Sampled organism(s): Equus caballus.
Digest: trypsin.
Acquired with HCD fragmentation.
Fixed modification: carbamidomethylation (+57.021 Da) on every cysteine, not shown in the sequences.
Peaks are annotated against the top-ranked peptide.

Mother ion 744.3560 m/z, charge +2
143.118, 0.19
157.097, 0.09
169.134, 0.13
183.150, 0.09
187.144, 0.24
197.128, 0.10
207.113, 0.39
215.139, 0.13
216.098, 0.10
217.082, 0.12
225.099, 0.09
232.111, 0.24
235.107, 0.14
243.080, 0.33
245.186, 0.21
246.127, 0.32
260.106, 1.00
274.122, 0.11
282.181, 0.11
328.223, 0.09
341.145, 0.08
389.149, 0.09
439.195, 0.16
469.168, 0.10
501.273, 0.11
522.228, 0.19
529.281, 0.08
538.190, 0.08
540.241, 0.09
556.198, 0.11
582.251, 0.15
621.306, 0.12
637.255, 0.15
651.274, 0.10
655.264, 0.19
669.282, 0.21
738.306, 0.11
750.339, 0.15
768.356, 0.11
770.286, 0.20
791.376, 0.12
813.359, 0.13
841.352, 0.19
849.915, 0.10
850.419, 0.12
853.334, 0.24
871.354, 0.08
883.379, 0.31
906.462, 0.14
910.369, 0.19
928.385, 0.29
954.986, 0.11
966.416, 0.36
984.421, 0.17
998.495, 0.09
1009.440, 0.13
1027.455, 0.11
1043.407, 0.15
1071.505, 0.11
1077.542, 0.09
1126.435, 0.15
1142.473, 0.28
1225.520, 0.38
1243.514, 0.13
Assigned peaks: {"260.11": "b2", "1225.52": "b11-H2O", "928.39": "b8", "1142.47": "b10", "232.11": "a2", "245.19": "y2", "910.37": "b8-H2O", "841.35": "b7", "439.20": "HSVD internal", "1009.44": "b9-H2O", "813.36": "a7", "1027.46": "b9", "469.17": "DSEH internal", "328.22": "y3-H2O", "389.15": "CID internal"}
First choice: VCIDSEHSVDTLL [99%]
Modified residues: only the fixed ones
Chemical formula: C62H102N16O24S
Intensity explained: 33%
Bond coverage: 6 of 12
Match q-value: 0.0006
Protein match: Copper transport protein ATOX1 (A0A9L0RWE3)
Taxon: Equus caballus
Peptide ends: one end was not made by the enzyme
Order not fixed by the main ion series: V1-C2, I3-H7